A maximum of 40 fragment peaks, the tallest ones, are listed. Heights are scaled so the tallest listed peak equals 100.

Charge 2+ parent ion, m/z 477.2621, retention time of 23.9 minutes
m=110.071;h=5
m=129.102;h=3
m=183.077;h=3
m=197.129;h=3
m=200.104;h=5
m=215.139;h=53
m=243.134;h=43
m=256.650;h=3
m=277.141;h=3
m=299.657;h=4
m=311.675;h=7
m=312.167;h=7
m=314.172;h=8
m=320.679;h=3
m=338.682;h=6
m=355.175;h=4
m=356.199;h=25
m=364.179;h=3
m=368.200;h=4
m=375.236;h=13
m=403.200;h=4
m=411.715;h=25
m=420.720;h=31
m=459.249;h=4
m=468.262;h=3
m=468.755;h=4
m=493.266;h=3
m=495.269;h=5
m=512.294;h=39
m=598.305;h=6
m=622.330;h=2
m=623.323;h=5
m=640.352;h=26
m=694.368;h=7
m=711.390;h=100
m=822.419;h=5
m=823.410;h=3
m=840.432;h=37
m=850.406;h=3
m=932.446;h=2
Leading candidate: LEAQHRSL
P(correct): 0.99
Mods: none; Formula: C40H68N14O13; Calculated mass: 952.5090 Da; Precursor error: +0.6 ppm; Explained intensity: 90%; Bond coverage: 7 of 7; From protein: Tetratricopeptide repeat protein 17 (TTC17, Q96AE7); Species: Homo sapiens; Observed mass: 952.510 Da
Labelled peaks:
m=110.071;h=5 imm H
m=129.102;h=3 ?
m=183.077;h=3 ?
m=197.129;h=3 ?
m=200.104;h=5 int. AQ
m=215.139;h=53 a2
m=243.134;h=43 b2
m=256.650;h=3 y4++
m=277.141;h=3 ?
m=299.657;h=4 ?
m=311.675;h=7 y5-H2O++
m=312.167;h=7 y5-NH3++
m=314.172;h=8 b3
m=320.679;h=3 y5++
m=338.682;h=6 ?
m=355.175;h=4 ?
m=356.199;h=25 y6++
m=364.179;h=3 ?
m=368.200;h=4 b6++
m=375.236;h=13 y3
m=403.200;h=4 b7-NH3++
m=411.715;h=25 b7++
m=420.720;h=31 y7++
m=459.249;h=4 ?
m=468.262;h=3 parent-H2O++
m=468.755;h=4 ?
m=493.266;h=3 int. AQHR
m=495.269;h=5 y4-NH3
m=512.294;h=39 y4
m=598.305;h=6 ?
m=622.330;h=2 ?
m=623.323;h=5 y5-NH3
m=640.352;h=26 y5
m=694.368;h=7 y6-NH3
m=711.390;h=100 y6
m=822.419;h=5 b7
m=823.410;h=3 y7-NH3
m=840.432;h=37 y7
m=850.406;h=3 ?
m=932.446;h=2 ?

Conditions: In terms of species, the sample is from Homo sapiens. Keep in mind that nobody digested this sample with a protease before measuring it. The fragmentation method was HCD.